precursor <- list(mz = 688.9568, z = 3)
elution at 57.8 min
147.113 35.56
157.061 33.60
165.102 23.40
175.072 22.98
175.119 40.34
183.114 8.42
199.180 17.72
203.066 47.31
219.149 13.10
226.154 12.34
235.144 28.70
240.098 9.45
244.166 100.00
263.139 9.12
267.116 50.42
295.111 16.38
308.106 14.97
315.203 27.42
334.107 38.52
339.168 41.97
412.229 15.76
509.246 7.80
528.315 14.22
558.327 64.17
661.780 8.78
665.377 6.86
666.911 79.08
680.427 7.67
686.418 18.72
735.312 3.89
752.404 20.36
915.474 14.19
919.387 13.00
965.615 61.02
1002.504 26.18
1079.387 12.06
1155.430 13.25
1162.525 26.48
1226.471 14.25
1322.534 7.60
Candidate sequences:
  SDMYVFC(+57.02)C(+57.02)SYSHNVAPK [confident]
Modifications: carbamidomethylation on C7 and carbamidomethylation on C8 | Calculated mass: 2063.8540 Da | Intensity explained: 39% | Observed mass: 2063.849 Da | Order taken from the database: S1-D2, Y4-V5, N13-V14
Peak labels: 147.11 y1; 175.07 a2; 203.07 b2; 226.15 y2-H2O; 244.17 y2; 315.20 y3; 334.11 b3; 528.32 y5; 661.78 y11^2+; 665.38 y6; 735.31 y12^2+; 752.40 y7; 915.47 y8; 1002.50 y9; 1162.53 y10

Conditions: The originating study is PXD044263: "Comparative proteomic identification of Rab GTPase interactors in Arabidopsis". The sample material stems from Arabidopsis thaliana. Sample conditions: strain: Col-0; material: roots; treatment: naphthyl acetic acid; dose: 5 µM; time: 3 days after treatment (17 days growth); medium: 0.3x Murashige and Skoog, 1% sucrose, liquid; extract: anti-GFP co-immunoprecipitation of crosslinked microsomes. Digested with trypsin. Data were collected on Q Exactive.